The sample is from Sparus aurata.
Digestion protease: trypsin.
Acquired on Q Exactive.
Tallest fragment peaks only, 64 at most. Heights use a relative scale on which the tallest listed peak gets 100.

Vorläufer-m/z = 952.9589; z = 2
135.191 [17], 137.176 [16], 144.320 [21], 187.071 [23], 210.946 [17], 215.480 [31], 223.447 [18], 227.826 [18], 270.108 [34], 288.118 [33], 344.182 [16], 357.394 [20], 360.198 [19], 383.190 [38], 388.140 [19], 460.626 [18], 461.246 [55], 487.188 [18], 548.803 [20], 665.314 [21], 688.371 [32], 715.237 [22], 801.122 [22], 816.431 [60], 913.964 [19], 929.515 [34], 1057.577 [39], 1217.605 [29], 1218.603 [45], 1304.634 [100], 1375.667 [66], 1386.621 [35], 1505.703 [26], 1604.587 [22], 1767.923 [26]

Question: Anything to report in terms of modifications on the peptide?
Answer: Yes, this peptide has carbamidomethylation on C8.

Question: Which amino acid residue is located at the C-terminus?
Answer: Residue: arginine (R).

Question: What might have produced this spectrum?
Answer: DATLEASC(+57.02)GALQNLTANR, probability 99%

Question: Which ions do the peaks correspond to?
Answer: 360.198 = y3, 461.246 = y4, 688.371 = y6, 816.431 = y7, 929.515 = y8, 1057.577 = y10, 1217.605 = y11, 1304.634 = y12, 1375.667 = y13, 187.071 = b2, 288.118 = b3, 270.108 = b3-H2O, 383.190 = b4-H2O, 344.182 = internal TLE

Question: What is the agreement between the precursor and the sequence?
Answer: The mass error is -1.3 ppm, as the calculated m/z is 952.9602.

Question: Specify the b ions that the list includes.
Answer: b2 and b3.

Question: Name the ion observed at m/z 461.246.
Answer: m/z 461.246 corresponds to y4, i.e. the last 4 residues (TANR), charge 1+.